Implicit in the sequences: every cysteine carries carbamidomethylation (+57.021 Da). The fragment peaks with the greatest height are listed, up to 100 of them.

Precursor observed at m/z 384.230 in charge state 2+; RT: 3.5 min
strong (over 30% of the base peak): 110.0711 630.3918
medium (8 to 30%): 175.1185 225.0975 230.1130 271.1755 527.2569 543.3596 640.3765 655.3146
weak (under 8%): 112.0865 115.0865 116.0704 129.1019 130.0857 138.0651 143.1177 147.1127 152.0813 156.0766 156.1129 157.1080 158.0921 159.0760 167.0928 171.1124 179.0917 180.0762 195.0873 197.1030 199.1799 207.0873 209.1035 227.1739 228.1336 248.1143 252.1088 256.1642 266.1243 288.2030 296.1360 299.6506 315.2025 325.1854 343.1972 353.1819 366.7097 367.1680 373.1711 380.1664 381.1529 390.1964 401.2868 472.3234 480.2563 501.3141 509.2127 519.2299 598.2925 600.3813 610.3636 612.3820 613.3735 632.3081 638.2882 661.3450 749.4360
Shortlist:
1) HSAAILR [very high, 99%]
Molecular formula: C33H58N12O9; Calculated mass: 766.4450 Da; Backbone bonds with an ion: 6 of 6; Residues the ladder does not order: none
Peak identities:
110.07 imm(H)
112.09 imm(R-NH3)
157.11 y1-H2O
158.09 y1-NH3
159.08 int(SA)
175.12 y1
197.10 a2
199.18 int(IL-CO)
207.09 b2-H2O
225.10 b2
227.17 int(IL)
230.11 int(SAA)
256.16 int(AAI)
271.18 y2-NH3
288.20 y2
296.14 b3
343.20 int(SAAI)
367.17 b4
401.29 y3
472.32 y4
480.26 b5
543.36 y5
612.38 y6-H2O
630.39 y6

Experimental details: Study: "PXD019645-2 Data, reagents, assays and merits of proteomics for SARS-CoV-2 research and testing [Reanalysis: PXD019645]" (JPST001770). Digestion: trypsin. Instrument: Orbitrap Fusion Lumos.